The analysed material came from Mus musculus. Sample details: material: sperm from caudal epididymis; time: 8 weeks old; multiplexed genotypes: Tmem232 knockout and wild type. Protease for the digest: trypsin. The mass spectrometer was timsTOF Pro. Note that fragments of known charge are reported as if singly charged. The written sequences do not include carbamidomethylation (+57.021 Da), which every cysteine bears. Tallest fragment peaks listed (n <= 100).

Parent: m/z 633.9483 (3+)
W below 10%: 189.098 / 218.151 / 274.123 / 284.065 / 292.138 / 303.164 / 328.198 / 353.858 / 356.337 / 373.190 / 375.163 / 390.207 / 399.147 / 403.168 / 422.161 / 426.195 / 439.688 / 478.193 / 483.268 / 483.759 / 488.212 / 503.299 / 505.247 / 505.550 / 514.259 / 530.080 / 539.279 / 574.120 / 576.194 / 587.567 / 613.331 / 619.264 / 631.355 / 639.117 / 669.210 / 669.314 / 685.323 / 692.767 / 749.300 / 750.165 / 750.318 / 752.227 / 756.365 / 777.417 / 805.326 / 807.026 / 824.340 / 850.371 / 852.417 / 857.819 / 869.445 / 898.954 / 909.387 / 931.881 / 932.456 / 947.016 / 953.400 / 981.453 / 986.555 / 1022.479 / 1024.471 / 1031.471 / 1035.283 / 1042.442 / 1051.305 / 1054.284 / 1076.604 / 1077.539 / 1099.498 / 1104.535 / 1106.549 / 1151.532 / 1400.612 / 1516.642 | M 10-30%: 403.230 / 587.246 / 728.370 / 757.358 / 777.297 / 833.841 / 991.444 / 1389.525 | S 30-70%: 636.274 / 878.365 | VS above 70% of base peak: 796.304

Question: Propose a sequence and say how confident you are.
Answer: ADRDQYELLCMDNTR
ID confidence: secure, 99%
Competing matches: none

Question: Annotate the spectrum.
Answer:
390.207	y3
505.247	y4
636.274	y5
796.304	y6
909.387	y7
1022.479	y8
1151.532	y9
375.163	b6++
878.365	b7
439.688	b7++
991.444	b8
1104.535	b9
373.190	y3-NH3
488.212	y4-NH3
850.371	a7

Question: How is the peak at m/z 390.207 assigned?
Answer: Peak m/z 390.207 -> y3: the last 3 residues (NTR), charge 1+.

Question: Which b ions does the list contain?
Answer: b6, b7, b8 and b9.

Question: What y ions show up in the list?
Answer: y3, y4, y5, y6, y7, y8 and y9.

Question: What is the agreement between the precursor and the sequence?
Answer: m/z (calc) = 633.9490; error = -1.1 ppm.